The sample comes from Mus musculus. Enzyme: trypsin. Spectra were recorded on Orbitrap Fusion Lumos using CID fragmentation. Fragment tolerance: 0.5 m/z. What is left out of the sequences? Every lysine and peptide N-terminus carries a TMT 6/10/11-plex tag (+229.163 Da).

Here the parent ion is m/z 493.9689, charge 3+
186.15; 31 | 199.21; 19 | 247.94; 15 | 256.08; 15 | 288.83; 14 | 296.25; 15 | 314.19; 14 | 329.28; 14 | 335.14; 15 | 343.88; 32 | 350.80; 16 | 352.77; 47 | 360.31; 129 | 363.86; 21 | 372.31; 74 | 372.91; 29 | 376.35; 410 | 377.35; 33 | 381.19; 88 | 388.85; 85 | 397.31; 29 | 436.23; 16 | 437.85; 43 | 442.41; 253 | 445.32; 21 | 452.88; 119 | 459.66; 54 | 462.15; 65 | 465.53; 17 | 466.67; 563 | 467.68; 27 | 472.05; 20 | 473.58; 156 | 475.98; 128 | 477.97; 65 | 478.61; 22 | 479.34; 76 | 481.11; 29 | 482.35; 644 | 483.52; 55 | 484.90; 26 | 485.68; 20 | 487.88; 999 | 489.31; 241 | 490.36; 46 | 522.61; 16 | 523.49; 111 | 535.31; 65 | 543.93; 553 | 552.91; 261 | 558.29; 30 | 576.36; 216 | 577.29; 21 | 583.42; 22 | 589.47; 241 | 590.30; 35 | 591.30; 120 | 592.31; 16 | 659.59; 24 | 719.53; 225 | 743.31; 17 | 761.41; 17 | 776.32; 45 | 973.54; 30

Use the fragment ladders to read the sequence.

The precursor appears at m/z 493.9689 with charge 3+; its neutral mass is 1478.885 Da.

Start at 19.018 (water plus a proton) and follow the y series from the C-terminus:
y1 376.35: +357.33 = K(+229.16)
y2 489.31: +112.96 = L/I
y3 576.36: +87.05 = S
y5 761.41: +185.05 = a gap consistent with A + N, or G + Q
Remaining mass between the last y ion and MH+: 718.48 = unidentified residues

Starting from a proton (1.007), the b series reads from the N-terminus:
b? 591.30: +590.29 = unidentified residues
b? 719.53: +128.23 = Q
b? 776.32: +56.79 = G

b 776.32 plus y 576.36 differs from the neutral mass plus two protons by 128.22 = Q

Combined: (590.29 Da)QGQSLK. These steps give only the mass of each gap. Read L as L or I.

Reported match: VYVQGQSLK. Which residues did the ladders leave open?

The gap of 590.29 is [TMT6plex]-VYV, calculated 590.363.
Whole peptide: calculated 1478.886 Da, measured 1478.885.

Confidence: firm
Fragment matches: 352.77 -> y(4)++, 360.31 -> b(4)++, 372.31 -> y(5)-H2O++, 376.35 -> y(1)+, 377.35 -> y(1)+ isotope, 381.19 -> y(5)++, 388.85 -> b(5)++, 445.32 -> y(6)++, 452.88 -> b(6)++, 489.31 -> y(2)+, 490.36 -> y(2)+ isotope, 543.93 -> b(8)-H2O++, 552.91 -> b(8)++, 558.29 -> y(3)-H2O+, 576.36 -> y(3)+, 577.29 -> y(3)+ isotope, 591.30 -> b(3)+, 592.31 -> b(3)+ isotope, 719.53 -> b(4)+, 761.41 -> y(5)+, 776.32 -> b(5)+, 973.54 -> b(7)-H2O+